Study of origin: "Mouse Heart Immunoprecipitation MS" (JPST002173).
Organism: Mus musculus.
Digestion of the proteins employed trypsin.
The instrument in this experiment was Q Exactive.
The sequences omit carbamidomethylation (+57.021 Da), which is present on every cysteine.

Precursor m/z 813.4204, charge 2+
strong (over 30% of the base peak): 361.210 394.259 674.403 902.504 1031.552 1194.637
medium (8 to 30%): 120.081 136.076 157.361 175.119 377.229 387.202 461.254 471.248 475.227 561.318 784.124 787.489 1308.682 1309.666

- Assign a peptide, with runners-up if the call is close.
  LGFNYEDIIICLR
Posterior probability: 0.99
Alternative assignments: none found

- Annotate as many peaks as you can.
  m/z 394.259: y6^2
m/z 902.504: y7
m/z 1031.552: y8
m/z 674.403: y5
m/z 1194.637: y9
m/z 120.081: imm(F)
m/z 1309.666: y10 13C
m/z 471.248: int EDII
m/z 561.318: y4
m/z 1308.682: y10
m/z 787.489: y6
m/z 175.119: y1
m/z 136.076: imm(Y)
m/z 387.202: int IIC

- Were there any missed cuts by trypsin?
  None present.

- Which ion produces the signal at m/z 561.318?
  m/z 561.318 is due to y4, that is, the last 4 residues (ICLR), charge 1+.

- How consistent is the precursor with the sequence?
  Calculated m/z 813.4214 implies an error of -1.3 ppm.

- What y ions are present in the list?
  y1, y4, y5, y6, y7, y8, y9 and y10.